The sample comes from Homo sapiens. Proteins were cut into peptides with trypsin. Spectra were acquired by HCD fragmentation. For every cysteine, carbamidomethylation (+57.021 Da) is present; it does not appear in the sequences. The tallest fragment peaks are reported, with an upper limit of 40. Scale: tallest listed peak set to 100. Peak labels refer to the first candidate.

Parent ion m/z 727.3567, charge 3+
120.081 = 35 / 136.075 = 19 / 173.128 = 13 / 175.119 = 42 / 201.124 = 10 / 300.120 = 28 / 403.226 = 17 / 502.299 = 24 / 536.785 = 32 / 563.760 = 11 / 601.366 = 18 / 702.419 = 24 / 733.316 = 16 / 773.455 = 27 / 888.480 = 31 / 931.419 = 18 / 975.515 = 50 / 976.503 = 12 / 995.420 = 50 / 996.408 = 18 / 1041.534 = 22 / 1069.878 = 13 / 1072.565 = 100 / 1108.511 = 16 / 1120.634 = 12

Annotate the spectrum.
ion	m/z
y1 +R	175.119
y3 +LN[Deamidated]	403.226
y4 +V	502.299
y5 +V	601.366
y6 +T	702.419
y7 +A	773.455
y8 +D	888.480
y9 +S	975.515
y10 +P	1072.565
y10 2+	536.785
b7	733.316
b9 +FD	995.420
b10 +L	1108.511
b9-CH4SO	931.419
TV-CO internal	173.128
TV internal	201.124
PSD internal	300.120
immonium F	120.081

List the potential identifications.
SGPKN[Deamidated]M[Oxidation]TFDLPSDATVVLN[Deamidated]R - fairly high or SGP[Oxidation]KN[Deamidated]MTFDLPSDATVVLN[Deamidated]R - very low
Same sequence; the site is what is uncertain.